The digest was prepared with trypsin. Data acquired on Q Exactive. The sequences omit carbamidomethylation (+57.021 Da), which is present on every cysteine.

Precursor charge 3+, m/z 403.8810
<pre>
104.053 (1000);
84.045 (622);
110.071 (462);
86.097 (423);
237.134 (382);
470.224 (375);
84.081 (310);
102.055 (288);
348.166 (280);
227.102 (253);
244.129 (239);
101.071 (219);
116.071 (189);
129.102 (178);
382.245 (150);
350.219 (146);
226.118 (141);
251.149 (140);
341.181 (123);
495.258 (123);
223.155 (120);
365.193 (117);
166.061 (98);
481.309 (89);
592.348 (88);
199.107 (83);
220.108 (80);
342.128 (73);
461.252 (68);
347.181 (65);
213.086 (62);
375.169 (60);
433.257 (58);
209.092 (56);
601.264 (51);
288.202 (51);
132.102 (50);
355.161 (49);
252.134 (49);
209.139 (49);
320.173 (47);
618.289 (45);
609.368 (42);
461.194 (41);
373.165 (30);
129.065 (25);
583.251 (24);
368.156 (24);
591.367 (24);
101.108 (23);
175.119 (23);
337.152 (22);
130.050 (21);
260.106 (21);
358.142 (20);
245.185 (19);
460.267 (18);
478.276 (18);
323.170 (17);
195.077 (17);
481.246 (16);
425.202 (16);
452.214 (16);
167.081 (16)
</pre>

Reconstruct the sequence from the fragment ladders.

Precursor m/z 403.8810, charge 3+, neutral mass 1208.621 Da.

Starting from water plus a proton (19.018), the y series reads from the C-terminus:
y1 132.102: +113.084 = L/I
y2 245.185: +113.083 = L/I
y3 382.245: +137.060 = H
y4 481.309: +99.064 = V
y5 609.368: +128.059 = Q
Last y ion to whole peptide (MH+): 600.26 = an unresolved gap

b ladder, read from the N-terminal end, beginning with a proton (1.007):
b2 244.129: +243.122 = a gap (could be D + K, or R + S, in either order)
b3 341.181: +97.052 = P
b4 470.224: +129.043 = E
b5 601.264: +131.040 = M

So far the sequence reads [243.122]PEMQVHLL, with masses in place of the unread parts. Any L could be I.

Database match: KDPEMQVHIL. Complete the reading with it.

243.122: KD, 243.122 by calculation
Its calculated mass is 1208.622 Da, and the precursor gives 1208.621.

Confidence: 99%
Marked peaks: 84.045 Imm-E-H2O, 84.081 Imm-K-NH3, 86.097 Imm-L/I, 101.071 Imm-Q, 101.108 a1, 102.055 Imm-E, 104.053 Imm-M, 110.071 Imm-H, 132.102 y1, 209.139 internal VH-CO, 213.086 internal DP, 223.155 internal HI-CO, 226.118 b2-H2O, 227.102 b2-NH3, 237.134 internal VH, 244.129 b2, 245.185 y2, 251.149 internal HI, 260.106 internal MQ, 323.170 b3-H2O, 341.181 b3, 342.128 internal DPE, 350.219 internal VHI, 358.142 internal PEM, 365.193 internal QVH, 382.245 y3, 452.214 b4-H2O, 470.224 b4, 478.276 internal QVHI, 481.309 y4, 583.251 b5-H2O, 592.348 y5-NH3, 601.264 b5, 609.368 y5